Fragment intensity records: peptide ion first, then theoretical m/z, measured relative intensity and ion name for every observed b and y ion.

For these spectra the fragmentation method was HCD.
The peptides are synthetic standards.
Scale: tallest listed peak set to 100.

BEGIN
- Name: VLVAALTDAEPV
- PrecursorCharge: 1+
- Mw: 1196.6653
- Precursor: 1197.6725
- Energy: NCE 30
M/Z & Abund & assignment \\
118.086 & 2 & y1 \\
213.160 & 27 & b2 \\
215.139 & 34 & y2 \\
312.228 & 26 & b3 \\
344.182 & 1 & y3 \\
383.265 & 35 & b4 \\
454.302 & 100 & b5 \\
530.246 & 14 & y5 \\
567.386 & 55 & b6 \\
668.434 & 19 & b7 \\
783.461 & 37 & b8 \\
854.498 & 29 & b9 \\
983.541 & 7 & b10 \\
END

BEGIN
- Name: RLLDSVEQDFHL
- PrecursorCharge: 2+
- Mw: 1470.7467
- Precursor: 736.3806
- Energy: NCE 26
M/Z & Abund & assignment \\
269.161 & 47 & y2 \\
383.277 & 3 & b3 \\
416.229 & 34 & y3 \\
498.303 & 28 & b4 \\
528.770 & 7 & b9++ \\
531.256 & 5 & y4 \\
659.315 & 4 & y5 \\
670.833 & 100 & b11++ \\
684.404 & 6 & b6 \\
788.357 & 5 & y6 \\
813.446 & 14 & b7 \\
941.505 & 8 & b8 \\
974.458 & 18 & y8 \\
1056.532 & 78 & b9 \\
1203.600 & 79 & b10 \\
END

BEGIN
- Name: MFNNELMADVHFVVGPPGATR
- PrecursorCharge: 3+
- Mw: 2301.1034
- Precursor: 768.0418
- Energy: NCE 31
M/Z & Abund & assignment \\
175.119 & 17 & y1 \\
279.116 & 27 & b2 \\
299.669 & 8 & y6++ \\
393.159 & 9 & b3 \\
501.278 & 9 & y5 \\
569.312 & 23 & y11++ \\
598.331 & 43 & y6 \\
618.846 & 13 & y12++ \\
636.245 & 6 & b5 \\
655.352 & 91 & y7 \\
711.878 & 19 & y14++ \\
754.421 & 65 & y8 \\
777.398 & 28 & y15++ \\
833.940 & 26 & y16++ \\
853.489 & 60 & y9 \\
898.462 & 11 & y17++ \\
955.483 & 10 & y18++ \\
1000.557 & 100 & y10 \\
1012.505 & 24 & y19++ \\
1137.616 & 36 & y11 \\
1236.685 & 11 & y12 \\
1351.712 & 7 & y13 \\
1422.749 & 14 & y14 \\
1553.789 & 13 & y15 \\
END

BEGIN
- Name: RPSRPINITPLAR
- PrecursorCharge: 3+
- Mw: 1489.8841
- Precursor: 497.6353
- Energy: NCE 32
M/Z & Abund & assignment \\
175.119 & 42 & y1 \\
228.650 & 6 & y4++ \\
246.156 & 3 & y2 \\
249.151 & 9 & b4++ \\
279.174 & 3 & y5++ \\
341.193 & 5 & b3 \\
411.241 & 10 & b7++ \\
456.293 & 39 & y4 \\
467.783 & 9 & b8++ \\
497.294 & 38 & b4 \\
518.307 & 21 & b9++ \\
557.341 & 19 & y5 \\
566.833 & 3 & b10++ \\
575.856 & 2 & y10++ \\
619.372 & 4 & y11++ \\
623.375 & 45 & b11++ \\
658.893 & 39 & b12++ \\
667.899 & 100 & y12++ \\
670.425 & 12 & y6 \\
784.468 & 12 & y7 \\
994.604 & 14 & y9 \\
END

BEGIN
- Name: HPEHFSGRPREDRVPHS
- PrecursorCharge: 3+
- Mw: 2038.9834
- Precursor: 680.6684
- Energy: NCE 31
M/Z & Abund & assignment \\
235.119 & 100 & b2 \\
243.109 & 13 & y2 \\
340.162 & 14 & y3 \\
364.162 & 12 & b3 \\
546.781 & 19 & y9++ \\
595.331 & 25 & y5 \\
710.358 & 12 & y6 \\
723.337 & 21 & b12++ \\
838.922 & 73 & y14++ \\
903.443 & 67 & y15++ \\
951.970 & 92 & y16++ \\
END

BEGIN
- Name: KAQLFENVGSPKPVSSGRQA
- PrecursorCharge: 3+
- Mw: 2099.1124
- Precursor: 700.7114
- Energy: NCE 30
M/Z & Abund & assignment \\
200.139 & 7 & b2 \\
218.114 & 1 & y2 \\
328.198 & 8 & b3 \\
401.214 & 15 & y8++ \\
416.222 & 1 & b7++ \\
431.236 & 2 & y4 \\
441.282 & 6 & b4 \\
465.262 & 3 & y9++ \\
465.756 & 2 & b8++ \\
494.267 & 1 & b9++ \\
513.788 & 10 & y10++ \\
518.268 & 5 & y5 \\
537.783 & 1 & b10++ \\
557.304 & 5 & y11++ \\
585.815 & 5 & y12++ \\
586.309 & 3 & b11++ \\
588.350 & 4 & b5 \\
605.300 & 19 & y6 \\
635.349 & 4 & y13++ \\
650.356 & 1 & b12++ \\
692.371 & 9 & y14++ \\
698.883 & 2 & b13++ \\
704.369 & 8 & y7 \\
717.393 & 5 & b6 \\
756.892 & 11 & y15++ \\
801.421 & 100 & y8 \\
830.426 & 26 & y16++ \\
831.436 & 11 & b7 \\
886.968 & 16 & y17++ \\
929.516 & 4 & y9 \\
930.504 & 7 & b8 \\
942.010 & 4 & b18++ \\
950.997 & 12 & y18++ \\
986.516 & 15 & y19++ \\
987.526 & 9 & b9 \\
1026.569 & 14 & y10 \\
1074.558 & 13 & b10 \\
1113.601 & 3 & y11 \\
1170.623 & 7 & y12 \\
1171.611 & 4 & b11 \\
1269.691 & 1 & y13 \\
1383.734 & 1 & y14 \\
END